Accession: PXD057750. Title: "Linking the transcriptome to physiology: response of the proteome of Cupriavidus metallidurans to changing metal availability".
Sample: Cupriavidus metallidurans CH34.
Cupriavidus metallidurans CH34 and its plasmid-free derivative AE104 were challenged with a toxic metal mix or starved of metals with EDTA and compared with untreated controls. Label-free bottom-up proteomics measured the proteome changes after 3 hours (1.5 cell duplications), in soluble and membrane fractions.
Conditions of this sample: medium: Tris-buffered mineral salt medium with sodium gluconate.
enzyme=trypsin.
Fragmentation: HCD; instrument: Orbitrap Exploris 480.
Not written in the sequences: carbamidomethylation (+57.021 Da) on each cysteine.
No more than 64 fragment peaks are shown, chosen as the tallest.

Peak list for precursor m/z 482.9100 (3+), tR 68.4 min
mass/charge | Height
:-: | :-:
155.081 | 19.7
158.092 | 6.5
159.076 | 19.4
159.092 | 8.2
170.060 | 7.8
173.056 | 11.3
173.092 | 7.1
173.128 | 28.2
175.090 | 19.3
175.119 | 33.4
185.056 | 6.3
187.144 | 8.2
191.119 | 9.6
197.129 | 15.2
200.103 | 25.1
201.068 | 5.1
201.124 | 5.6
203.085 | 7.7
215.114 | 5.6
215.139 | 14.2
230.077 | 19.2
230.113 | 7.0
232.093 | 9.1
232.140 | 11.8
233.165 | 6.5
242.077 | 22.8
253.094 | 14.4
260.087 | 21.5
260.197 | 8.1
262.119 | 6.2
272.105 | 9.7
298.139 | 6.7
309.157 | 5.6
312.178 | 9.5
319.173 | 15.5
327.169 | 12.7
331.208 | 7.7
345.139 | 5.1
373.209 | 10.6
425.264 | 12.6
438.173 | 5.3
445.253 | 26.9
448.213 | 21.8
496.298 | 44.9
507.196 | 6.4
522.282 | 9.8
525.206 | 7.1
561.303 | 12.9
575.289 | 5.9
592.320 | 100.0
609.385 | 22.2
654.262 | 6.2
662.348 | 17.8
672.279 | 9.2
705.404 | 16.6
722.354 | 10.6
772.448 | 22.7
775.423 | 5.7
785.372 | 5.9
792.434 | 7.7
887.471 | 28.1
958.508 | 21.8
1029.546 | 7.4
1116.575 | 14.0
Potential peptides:
1. GAAMSAADYIALHR 0.99
Modified residues: none; Chemical formula: C62H99N19O19S; Calculated monoisotopic mass: 1445.7085 Da; Mass error: -0.3 ppm; Explained intensity: 28%; Backbone bonds with an ion: 11 of 13; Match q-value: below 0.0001; Source protein: Amidase (Rmet_1873, Q1LM74); Position in protein: 330-343; Species: Cupriavidus metallidurans; Measured neutral mass: 1445.708 Da; Residues whose order the peaks leave open: G1-A3
Fragment ions: 158.092 y1-NH3 | 175.119 y1 | 200.103 b3 | 230.113 int(SAA) | 312.178 y2 | 345.139 int(SAAD) | 425.264 y3 | 496.298 y4 | 609.385 y5 | 772.448 y6 | 887.471 y7 | 958.508 y8 | 1029.546 y9 | 1116.575 y10
Likely also present: DHGQSFLTLESGR (3+), giving 232.140 y2 | 253.094 b2 | 319.173 y3 | 438.173 b4 | 448.213 y4 | 525.206 b5 | 662.348 y6